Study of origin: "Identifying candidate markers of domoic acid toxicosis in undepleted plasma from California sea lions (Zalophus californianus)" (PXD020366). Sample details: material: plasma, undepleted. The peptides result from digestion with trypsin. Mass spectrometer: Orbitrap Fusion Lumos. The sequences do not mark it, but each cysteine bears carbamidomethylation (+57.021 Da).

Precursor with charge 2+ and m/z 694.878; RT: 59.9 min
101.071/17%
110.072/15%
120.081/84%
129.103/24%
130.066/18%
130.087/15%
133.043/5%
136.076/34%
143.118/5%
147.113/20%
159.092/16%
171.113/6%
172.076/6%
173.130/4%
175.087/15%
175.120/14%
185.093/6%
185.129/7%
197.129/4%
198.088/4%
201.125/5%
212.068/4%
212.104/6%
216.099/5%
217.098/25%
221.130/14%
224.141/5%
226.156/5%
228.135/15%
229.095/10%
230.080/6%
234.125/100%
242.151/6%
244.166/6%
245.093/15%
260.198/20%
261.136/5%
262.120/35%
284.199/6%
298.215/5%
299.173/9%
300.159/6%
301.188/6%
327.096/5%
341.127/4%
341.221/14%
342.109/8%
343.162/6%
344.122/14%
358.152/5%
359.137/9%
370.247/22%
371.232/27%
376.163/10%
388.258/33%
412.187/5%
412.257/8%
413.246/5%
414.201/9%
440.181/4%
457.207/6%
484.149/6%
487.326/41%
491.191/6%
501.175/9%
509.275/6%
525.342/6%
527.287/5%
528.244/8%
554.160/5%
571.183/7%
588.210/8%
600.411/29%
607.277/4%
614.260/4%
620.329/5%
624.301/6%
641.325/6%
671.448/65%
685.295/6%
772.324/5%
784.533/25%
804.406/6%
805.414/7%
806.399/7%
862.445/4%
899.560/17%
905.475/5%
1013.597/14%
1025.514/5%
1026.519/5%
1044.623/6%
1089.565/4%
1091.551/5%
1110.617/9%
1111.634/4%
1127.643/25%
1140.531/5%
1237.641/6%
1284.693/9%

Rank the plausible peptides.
{"NFNNDIALVQLK": "firm, 99%"}

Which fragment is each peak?
147.113 → y1
260.198 → y2
388.258 → y3
487.326 → y4
600.411 → y5
671.448 → y6
784.533 → y7
899.560 → y8
1013.597 → y9
1127.643 → y10
262.120 → b2
376.163 → b3
129.103 → y1-18
130.087 → y1-17
370.247 → y3-18
371.232 → y3-17
1110.617 → y10-17
245.093 → b2-17
358.152 → b3-18
359.137 → b3-17
588.210 → b5-17
772.324 → b7-17
234.125 → a2
185.129 → internal IA
228.135 → internal VQ
229.095 → internal NN
230.080 → internal ND
242.151 → internal QL
284.199 → internal ALV
298.215 → internal IAL
300.159 → internal DIA
341.221 → internal LVQ
343.162 → internal NDI
344.122 → internal NND
412.257 → internal ALVQ
414.201 → internal NDIA
457.207 → internal NNDI
491.191 → internal FNND
101.071 → imm Q
120.081 → imm F

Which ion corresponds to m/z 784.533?
The peak at m/z 784.533 comes from y7, that is, the last 7 residues (IALVQLK), charge 1+.

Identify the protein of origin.
Complement C1s subcomponent (C1S, A0A6J2D5Z7), residues 531 to 542.

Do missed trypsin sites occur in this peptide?
Missed sites: 0.

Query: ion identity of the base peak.
The peak at m/z 234.125 is assigned to a2, which represents the first 2 residues (NF), charge 1+, minus CO.